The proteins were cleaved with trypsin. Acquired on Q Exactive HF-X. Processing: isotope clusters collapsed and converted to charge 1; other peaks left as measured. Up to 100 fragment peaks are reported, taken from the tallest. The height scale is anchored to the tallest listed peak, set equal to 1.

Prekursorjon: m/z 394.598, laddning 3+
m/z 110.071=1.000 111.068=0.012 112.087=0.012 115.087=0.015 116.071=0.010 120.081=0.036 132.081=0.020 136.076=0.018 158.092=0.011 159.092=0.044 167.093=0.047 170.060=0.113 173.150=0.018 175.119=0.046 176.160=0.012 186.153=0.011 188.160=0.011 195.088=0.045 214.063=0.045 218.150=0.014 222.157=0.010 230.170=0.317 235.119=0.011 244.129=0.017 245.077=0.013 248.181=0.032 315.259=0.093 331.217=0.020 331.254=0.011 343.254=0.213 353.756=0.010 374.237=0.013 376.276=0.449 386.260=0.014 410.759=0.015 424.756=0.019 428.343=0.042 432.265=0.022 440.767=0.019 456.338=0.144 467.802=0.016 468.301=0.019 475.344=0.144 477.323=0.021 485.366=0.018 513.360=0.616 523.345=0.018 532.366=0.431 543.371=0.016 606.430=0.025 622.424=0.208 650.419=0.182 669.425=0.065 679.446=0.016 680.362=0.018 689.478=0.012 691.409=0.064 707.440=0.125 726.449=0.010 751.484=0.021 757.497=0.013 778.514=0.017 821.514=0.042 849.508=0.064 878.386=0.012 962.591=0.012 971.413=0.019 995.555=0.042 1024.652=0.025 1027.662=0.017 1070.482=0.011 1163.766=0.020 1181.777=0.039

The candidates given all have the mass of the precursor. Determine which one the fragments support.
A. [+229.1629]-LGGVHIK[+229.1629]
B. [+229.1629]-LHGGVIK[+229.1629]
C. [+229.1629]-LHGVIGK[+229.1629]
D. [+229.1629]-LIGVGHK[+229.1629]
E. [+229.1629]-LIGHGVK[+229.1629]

It is E, [+229.1629]-LIGHGVK[+229.1629]. Matched b and y ions by option: 2 for A, 2 for B, 2 for C, 6 for D and 10 for E.

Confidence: almost certain
Peak annotations:
  376.276 y1 +K[+229.1629]
  475.344 y2 +V
  532.366 y3 +G
  669.425 y4 +H
  726.449 y5 +G
  343.254 b1 +[+229.1629]-L
  456.338 b2 +I
  513.360 b3 +G
  650.419 b4 +H
  707.440 b5 +G
  315.259 a1
  428.343 a2
  485.366 a3
  622.424 a4
  679.446 a5
  1181.777 prec
  167.093 int. GH-CO
  195.088 int. GH
  110.071 Imm-H
  230.170 tag ion